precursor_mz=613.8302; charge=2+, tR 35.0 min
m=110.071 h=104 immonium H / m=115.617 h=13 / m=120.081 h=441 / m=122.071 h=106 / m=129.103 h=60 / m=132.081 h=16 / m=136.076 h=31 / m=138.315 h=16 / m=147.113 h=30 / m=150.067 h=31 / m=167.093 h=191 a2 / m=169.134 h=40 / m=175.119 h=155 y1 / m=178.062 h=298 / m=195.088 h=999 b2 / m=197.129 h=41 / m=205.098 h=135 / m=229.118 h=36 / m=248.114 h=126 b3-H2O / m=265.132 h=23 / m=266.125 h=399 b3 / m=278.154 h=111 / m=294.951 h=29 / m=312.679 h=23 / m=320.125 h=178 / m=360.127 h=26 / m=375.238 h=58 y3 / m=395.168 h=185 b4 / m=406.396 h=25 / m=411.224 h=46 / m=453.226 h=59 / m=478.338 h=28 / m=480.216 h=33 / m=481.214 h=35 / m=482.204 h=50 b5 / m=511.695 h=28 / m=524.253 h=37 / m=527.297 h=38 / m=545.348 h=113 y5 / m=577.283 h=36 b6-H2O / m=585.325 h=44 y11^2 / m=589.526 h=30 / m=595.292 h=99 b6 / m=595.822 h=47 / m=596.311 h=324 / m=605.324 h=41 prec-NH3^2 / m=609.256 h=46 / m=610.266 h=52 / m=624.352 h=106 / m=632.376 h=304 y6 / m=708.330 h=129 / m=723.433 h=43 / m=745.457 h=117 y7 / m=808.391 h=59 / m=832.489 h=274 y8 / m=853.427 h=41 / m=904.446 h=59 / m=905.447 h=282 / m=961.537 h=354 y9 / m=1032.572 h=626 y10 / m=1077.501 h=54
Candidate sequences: {"GHAESLSGLSLR": "high, 99%"}
Modified residues: none
Elemental formula: C51H87N17O18
Calculated monoisotopic mass: 1225.6415 Da
Matched intensity: 57%
Bonds covered: 9 of 11
Taxon: Homo sapiens

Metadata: Source species: Homo sapiens. Fragmentation type: HCD.